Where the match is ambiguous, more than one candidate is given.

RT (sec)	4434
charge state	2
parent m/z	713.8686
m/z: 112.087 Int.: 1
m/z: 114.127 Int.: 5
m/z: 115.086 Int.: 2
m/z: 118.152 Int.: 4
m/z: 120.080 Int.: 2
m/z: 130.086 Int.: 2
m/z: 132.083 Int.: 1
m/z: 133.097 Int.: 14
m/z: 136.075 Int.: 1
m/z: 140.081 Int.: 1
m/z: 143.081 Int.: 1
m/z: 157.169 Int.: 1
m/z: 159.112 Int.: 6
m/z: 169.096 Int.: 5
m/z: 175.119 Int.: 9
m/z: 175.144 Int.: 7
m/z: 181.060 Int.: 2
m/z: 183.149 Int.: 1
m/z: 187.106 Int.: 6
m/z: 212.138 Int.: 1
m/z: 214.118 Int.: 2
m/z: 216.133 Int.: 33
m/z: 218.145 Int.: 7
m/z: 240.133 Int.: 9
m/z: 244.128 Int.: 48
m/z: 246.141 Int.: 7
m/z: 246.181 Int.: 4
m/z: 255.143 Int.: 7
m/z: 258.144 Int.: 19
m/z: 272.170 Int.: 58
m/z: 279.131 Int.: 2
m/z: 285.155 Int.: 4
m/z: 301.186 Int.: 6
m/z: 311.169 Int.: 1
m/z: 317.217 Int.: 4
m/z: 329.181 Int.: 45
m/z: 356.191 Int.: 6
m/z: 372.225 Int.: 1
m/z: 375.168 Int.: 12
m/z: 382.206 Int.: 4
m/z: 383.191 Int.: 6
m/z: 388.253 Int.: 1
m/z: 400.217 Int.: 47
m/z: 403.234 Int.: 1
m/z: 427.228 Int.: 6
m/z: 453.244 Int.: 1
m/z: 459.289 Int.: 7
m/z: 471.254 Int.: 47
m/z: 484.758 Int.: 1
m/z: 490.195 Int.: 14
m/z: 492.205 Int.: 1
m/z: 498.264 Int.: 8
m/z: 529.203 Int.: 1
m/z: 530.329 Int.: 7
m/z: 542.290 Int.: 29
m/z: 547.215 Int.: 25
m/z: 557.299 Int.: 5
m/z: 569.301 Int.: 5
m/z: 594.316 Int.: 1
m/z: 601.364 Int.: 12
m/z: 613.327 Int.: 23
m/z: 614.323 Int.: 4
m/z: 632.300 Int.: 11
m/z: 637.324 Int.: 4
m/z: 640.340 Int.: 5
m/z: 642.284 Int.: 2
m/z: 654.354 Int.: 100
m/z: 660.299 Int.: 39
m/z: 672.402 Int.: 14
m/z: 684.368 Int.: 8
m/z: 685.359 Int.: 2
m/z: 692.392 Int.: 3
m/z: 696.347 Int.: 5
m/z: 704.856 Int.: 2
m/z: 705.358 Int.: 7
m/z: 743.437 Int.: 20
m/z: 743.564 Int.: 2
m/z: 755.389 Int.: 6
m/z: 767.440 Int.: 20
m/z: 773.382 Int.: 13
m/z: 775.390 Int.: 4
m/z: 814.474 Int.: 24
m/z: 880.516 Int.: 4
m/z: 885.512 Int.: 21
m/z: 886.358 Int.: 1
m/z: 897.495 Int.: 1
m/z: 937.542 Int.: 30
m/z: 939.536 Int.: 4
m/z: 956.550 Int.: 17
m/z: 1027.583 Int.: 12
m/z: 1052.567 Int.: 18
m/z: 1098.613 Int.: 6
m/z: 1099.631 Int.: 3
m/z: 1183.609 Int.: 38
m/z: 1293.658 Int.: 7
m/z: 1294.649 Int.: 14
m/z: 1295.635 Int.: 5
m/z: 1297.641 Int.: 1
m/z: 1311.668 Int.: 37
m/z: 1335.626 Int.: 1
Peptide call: [Acetyl]-GSAAAAAAAAAAAAAAAR, 60%; or anything else, 40%
Precursor neutral mass: 1425.723 Da
Matched peaks:
* 175.119 = y1 +R
* 1027.583 = y13
* 1098.613 = y14 +A
* 704.856 = precursor-H2O^2
* 705.358 = precursor-NH3^2
* 112.087 = immonium R-NH3

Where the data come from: Sampled organism(s): Homo sapiens. Fragmentation technique: HCD.